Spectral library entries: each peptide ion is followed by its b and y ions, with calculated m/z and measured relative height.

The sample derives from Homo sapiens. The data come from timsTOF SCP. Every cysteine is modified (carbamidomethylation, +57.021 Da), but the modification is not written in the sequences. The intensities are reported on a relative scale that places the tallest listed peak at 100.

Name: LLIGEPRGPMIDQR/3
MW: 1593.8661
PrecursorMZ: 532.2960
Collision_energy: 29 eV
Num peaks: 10
227.1754 75 b2
303.1775 54 y2
418.2045 16 y3
526.3235 47 b5
531.2885 42 y4
535.2822 91 y9^2+
628.3142 100 y11^2+
684.8563 80 y12^2+
741.3983 48 y13^2+
816.4033 39 y7

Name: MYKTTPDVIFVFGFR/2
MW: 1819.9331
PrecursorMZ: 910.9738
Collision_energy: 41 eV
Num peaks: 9
295.1111 75 b2
423.2061 70 b3
524.2537 70 b4
526.2772 77 y4
625.3014 65 b5
772.4141 63 y6
885.4981 100 y7
984.5665 67 y8
1196.6462 38 y10

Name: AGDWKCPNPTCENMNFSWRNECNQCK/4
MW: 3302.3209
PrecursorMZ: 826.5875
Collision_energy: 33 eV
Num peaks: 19
244.0928 55 b3
430.1721 64 b4
465.2003 58 b8^2+
513.7267 67 b9^2+
558.2671 39 b5
564.2505 36 b10^2+
647.7744 77 y9^2+
691.2904 100 y10^2+
709.2756 45 y5
718.2977 77 b6
764.8246 92 y11^2+
815.3505 80 b7
821.8461 65 y12^2+
831.3289 66 b14^2+
888.3503 94 b15^2+
929.3934 58 b8
944.3878 45 y14^2+
1088.9244 64 y16^2+
1528.6420 11 y11

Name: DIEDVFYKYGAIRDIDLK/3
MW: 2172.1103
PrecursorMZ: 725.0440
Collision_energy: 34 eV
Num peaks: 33
229.1183 64 b2
260.1969 83 y2
358.1609 77 b3
375.2238 19 y3
436.7636 40 y7^2+
473.1878 100 b4
488.3079 55 y4
572.2562 17 b5
582.3246 33 y10^2+
603.3348 35 y5
646.3721 58 y11^2+
651.3061 22 b11^2+
707.8481 58 b12^2+
719.3246 29 b6
727.9037 88 y12^2+
759.4359 8 y6
801.4379 55 y13^2+
843.4121 79 b14^2+
850.9722 56 y14^2+
872.5200 45 y7
882.3880 31 b7
899.9542 18 b15^2+
908.4856 35 y15^2+
943.5571 32 y8
957.4677 77 b16^2+
973.0069 43 y16^2+
1000.5786 25 y9
1010.4829 46 b8
1014.0096 25 b17^2+
1029.5490 36 y17^2+
1163.6418 32 y10
1173.5463 35 b9
1291.7368 43 y11

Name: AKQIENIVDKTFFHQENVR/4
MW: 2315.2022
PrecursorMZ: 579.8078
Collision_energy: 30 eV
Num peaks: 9
391.6988 62 y6^2+
441.2820 60 b4
465.2330 100 y7^2+
645.3315 54 y5
710.8521 65 y11^2+
760.3862 25 y12^2+
797.4516 50 b7
1011.5469 9 b9
1076.5272 20 y8

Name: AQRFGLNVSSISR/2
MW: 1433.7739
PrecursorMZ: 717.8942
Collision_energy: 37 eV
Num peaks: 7
462.2671 100 y4
560.2939 90 b5
648.3675 95 y6
762.4105 29 y7
787.4210 65 b7
932.5160 76 y9
1079.5844 31 y10

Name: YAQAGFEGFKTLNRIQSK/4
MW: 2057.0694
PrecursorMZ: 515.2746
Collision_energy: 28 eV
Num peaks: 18
362.2034 68 y3
363.1663 53 b3
429.7614 70 y7^2+
480.2853 43 y8^2+
491.2249 19 b5
544.3328 100 y9^2+
617.8669 55 y10^2+
646.3777 77 y11^2+
710.8990 27 y12^2+
745.4315 24 y6
784.4332 44 y13^2+
812.9439 21 y14^2+
824.3574 23 b8
848.4625 49 y15^2+
848.9439 67 b15^2+
858.5156 48 y7
959.5632 45 y8
1087.6582 28 y9

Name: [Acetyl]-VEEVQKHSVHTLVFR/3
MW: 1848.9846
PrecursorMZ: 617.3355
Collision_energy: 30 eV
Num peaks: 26
271.1288 71 b2
318.1974 77 y5^2+
322.1874 26 y2
386.7269 50 y6^2+
400.1714 43 b3
421.2558 57 y3
436.2611 69 y7^2+
499.2399 41 b4
534.3398 61 y4
539.7800 44 b9^2+
548.3065 94 y9^2+
608.3094 71 b10^2+
612.3540 65 y10^2+
627.2985 50 b5
635.3875 82 y5
658.8333 39 b11^2+
676.3833 100 y11^2+
725.9175 8 y12^2+
772.4464 49 y6
790.4388 94 y13^2+
854.9601 50 y14^2+
871.5148 19 y7
892.4523 28 b7
958.5469 23 y8
979.4843 44 b8
1095.6058 22 y9